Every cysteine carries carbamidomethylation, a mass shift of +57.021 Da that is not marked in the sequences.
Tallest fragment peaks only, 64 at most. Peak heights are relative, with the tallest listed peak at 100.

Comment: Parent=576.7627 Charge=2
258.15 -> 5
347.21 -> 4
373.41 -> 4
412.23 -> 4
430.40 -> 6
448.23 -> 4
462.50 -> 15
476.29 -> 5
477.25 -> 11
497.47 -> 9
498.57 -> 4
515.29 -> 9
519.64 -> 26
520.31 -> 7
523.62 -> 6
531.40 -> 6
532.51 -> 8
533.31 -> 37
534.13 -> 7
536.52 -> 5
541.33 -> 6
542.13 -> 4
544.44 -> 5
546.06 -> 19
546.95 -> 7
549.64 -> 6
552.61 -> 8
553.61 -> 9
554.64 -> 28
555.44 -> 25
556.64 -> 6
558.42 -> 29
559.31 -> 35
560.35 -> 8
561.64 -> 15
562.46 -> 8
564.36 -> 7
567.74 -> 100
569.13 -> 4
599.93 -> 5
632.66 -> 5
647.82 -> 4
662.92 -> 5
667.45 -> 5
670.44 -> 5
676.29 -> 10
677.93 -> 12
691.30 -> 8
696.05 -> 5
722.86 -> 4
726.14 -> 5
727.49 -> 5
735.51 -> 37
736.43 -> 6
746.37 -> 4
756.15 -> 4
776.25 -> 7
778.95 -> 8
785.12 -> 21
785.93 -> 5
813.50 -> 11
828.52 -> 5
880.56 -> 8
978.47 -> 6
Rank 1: unassigned

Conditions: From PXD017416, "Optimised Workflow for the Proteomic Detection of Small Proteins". Sample from Bacillus subtilis subsp. subtilis str. 168. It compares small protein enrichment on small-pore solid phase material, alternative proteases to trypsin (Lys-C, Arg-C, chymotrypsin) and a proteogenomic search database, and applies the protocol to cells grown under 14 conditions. The sample: strain: 168 trp+; material: cells; extract: Lys-C digest; method: LTQ Orbitrap Elite, CID. Proteolysis was carried out with trypsin. Ions fragmented via CID. The fragment scans are low resolution (about ±0.5 m/z).